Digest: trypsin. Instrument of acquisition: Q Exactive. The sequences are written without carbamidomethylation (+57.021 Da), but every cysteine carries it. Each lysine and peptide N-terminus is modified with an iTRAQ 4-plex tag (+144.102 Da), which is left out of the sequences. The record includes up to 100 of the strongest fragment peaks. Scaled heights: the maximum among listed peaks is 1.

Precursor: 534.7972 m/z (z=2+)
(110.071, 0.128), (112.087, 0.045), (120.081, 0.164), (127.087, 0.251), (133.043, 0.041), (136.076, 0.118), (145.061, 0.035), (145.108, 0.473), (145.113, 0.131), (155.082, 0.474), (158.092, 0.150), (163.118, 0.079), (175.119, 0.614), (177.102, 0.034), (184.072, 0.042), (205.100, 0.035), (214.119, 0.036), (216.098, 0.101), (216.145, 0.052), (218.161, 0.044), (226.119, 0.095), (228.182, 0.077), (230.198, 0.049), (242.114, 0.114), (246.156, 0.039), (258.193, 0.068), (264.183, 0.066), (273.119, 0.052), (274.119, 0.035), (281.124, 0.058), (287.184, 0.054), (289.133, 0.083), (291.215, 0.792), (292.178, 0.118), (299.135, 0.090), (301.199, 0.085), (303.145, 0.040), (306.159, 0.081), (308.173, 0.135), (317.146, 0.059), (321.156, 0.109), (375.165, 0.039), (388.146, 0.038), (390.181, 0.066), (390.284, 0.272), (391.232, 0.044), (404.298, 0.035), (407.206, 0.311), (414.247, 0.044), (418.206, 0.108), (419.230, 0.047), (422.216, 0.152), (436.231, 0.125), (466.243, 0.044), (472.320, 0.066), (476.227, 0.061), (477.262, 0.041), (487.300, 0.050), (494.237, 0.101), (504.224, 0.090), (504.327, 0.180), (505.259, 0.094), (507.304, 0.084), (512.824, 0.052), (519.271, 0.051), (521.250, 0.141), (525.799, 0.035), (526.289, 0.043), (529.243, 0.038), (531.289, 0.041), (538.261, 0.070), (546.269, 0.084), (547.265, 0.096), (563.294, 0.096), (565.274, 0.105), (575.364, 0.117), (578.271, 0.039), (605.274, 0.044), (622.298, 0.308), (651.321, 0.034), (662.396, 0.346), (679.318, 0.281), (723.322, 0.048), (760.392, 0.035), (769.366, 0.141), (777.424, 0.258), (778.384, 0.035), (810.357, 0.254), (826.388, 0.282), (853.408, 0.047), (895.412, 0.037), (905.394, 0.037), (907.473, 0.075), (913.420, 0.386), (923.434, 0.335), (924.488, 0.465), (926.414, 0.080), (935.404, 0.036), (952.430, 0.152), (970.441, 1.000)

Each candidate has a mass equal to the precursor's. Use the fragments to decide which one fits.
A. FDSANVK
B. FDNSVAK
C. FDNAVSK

Choice A, FDSANVK. Matching the b and y ions to the spectrum gives 12 for A, 7 for B and 7 for C.

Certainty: very high, 99%
Fragment matches: {"120.081": "Imm-F", "145.108": "whole tag", "264.183": "a1", "273.119": "internal SAN", "291.215": "y1", "292.178": "b1", "388.146": "internal DSAN", "390.284": "y2", "407.206": "b2", "466.243": "a3", "476.227": "b3-H2O", "487.300": "y3-NH3", "494.237": "b3", "504.327": "y3", "525.799": "p-H2O^2", "526.289": "p-NH3^2", "547.265": "b4-H2O", "565.274": "b4", "575.364": "y4", "651.321": "a5", "662.396": "y5", "679.318": "b5", "760.392": "y6-NH3", "777.424": "y6", "778.384": "b6"}